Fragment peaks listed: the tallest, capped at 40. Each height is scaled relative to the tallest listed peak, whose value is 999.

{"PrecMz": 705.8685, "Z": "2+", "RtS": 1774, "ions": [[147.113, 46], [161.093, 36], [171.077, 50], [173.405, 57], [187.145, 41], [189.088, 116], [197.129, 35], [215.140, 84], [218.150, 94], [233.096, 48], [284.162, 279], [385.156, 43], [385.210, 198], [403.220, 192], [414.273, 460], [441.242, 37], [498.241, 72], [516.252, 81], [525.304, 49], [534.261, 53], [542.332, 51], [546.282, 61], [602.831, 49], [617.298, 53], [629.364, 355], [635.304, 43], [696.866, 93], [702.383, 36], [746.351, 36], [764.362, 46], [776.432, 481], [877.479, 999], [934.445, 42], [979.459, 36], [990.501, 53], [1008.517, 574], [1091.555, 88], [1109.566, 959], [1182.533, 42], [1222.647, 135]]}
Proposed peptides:
#1 STITMTFSQPVAK | 0.99
Modifications: none
Formula: C62H103N15O20S
Error: -0.0 ppm
Intensity explained: 93%
Bond coverage: 10 of 12
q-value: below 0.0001
Organism: Ferrimicrobium acidiphilum
Measured neutral mass: 1409.722 Da
Marked peaks: 147.11 is y1; 161.09 is a2; 171.08 is b2-H2O; 187.15 is internal-TI-CO; 189.09 is b2; 197.13 is internal-PV; 215.14 is internal-TI; 218.15 is y2; 233.10 is internal-TM; 284.16 is b3-H2O; 385.21 is b4-H2O; 403.22 is b4; 414.27 is y4; 516.25 is b5-H2O; 525.30 is y5-NH3; 534.26 is b5; 542.33 is y5; 546.28 is y10-H2O++; 602.83 is y11-H2O++; 617.30 is b6-H2O; 629.36 is y6; 635.30 is b6; 696.87 is precursor-H2O++; 764.36 is b7-H2O; 776.43 is y7; 877.48 is y8; 979.46 is b9-H2O; 1008.52 is y9; 1091.56 is y10-H2O; 1109.57 is y10; 1222.65 is y11

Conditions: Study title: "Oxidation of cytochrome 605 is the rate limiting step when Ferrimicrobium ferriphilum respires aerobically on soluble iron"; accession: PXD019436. Taxonomy: Ferrimicrobium acidiphilum DSM 19497. Conditions of this sample: strain: DSM 19497; material: cells. The protease used was trypsin. For these measurements the instrument was Orbitrap Fusion and fragmentation was done by HCD.